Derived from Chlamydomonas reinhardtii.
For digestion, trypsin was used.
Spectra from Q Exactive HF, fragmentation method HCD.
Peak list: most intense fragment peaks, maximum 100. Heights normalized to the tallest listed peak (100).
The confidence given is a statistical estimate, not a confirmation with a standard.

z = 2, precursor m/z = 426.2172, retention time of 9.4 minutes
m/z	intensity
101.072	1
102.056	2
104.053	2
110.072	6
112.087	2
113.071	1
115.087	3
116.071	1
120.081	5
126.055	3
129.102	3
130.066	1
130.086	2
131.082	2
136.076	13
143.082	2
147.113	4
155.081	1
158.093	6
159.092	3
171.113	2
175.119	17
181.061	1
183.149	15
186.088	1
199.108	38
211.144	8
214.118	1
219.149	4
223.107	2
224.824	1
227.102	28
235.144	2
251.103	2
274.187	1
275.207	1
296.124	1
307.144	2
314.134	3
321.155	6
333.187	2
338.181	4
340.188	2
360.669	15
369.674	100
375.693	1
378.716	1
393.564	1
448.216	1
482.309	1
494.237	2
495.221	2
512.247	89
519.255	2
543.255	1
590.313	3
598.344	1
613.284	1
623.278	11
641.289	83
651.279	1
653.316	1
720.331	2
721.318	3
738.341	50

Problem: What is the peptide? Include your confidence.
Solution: LPESSYR (0.99)

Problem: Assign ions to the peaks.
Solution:
102.056	immonium E
112.087	immonium R-NH3
136.076	immonium Y
158.093	y1-NH3
175.119	y1
183.149	a2
199.108	int PE-CO
211.144	b2
223.107	int SY-CO
227.102	int PE
251.103	int SY
296.124	int PES-H2O
314.134	int PES
321.155	y2-NH3
338.181	y2
340.188	b3
360.669	y6-H2O^2
369.674	y6^2
494.237	y4-H2O
495.221	y4-NH3
512.247	y4
623.278	y5-H2O
641.289	y5
720.331	y6-H2O
721.318	y6-NH3
738.341	y6

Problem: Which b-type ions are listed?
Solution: b2 and b3.

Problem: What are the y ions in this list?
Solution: y1, y2, y4, y5 and y6.

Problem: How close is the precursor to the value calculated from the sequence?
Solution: Using the theoretical m/z of 426.2165, one obtains an error of +1.6 ppm.

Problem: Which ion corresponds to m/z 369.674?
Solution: At m/z 369.674 the ion is y6^2, which denotes the last 6 residues (PESSYR), charge 2+.